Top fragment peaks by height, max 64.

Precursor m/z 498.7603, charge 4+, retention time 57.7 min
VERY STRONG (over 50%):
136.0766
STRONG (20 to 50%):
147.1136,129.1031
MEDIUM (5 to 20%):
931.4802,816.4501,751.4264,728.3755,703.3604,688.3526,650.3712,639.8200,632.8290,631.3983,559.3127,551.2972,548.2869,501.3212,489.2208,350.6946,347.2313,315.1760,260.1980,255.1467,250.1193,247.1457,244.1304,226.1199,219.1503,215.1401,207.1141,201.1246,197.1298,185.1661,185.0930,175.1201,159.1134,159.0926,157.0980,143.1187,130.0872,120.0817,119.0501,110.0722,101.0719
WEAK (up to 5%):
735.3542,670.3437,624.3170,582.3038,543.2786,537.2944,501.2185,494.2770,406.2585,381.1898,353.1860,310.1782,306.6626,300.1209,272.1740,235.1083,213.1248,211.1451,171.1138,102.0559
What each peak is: 147.1136 is y1 +K, 260.1980 is y2 +I, 347.2313 is y3 +S, 559.3127 is y5 +PD, 688.3526 is y6 +E, 816.4501 is y7 +K, 931.4802 is y8 +D, 551.2972 is y10(2+) +GL, 632.8290 is y11(2+) +Y, 381.1898 is b3 +KHD, 494.2770 is b4 +L, 728.3755 is b6 +YA, 129.1031 is y1-H2O, 130.0872 is y1-NH3, 670.3437 is y6-H2O, 624.3170 is y11-NH3(2+), 143.1187 is GL-CO internal, 171.1138 is GL internal, 201.1246 is SI internal, 207.1141 is YA-CO internal, 235.1083 is YA internal, 244.1304 is DK internal, 300.1209 is PDS internal, 102.0559 is E immonium, 110.0722 is H immonium, 136.0766 is Y immonium
Leading candidate: KHDLYAYGLDKEPDSIK
Match probability: 0.99
Error: +6.1 ppm
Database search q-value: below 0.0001
Species: Candida albicans

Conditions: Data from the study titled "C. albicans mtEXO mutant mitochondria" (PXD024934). The biological source of the sample is Candida albicans. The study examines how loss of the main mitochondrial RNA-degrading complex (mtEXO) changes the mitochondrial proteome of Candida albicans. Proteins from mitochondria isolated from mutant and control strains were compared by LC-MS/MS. The sample: material: isolated mitochondria; extract: FASP trypsin digest. Enzyme: trypsin. Instrument and fragmentation method: LTQ Orbitrap Elite, HCD.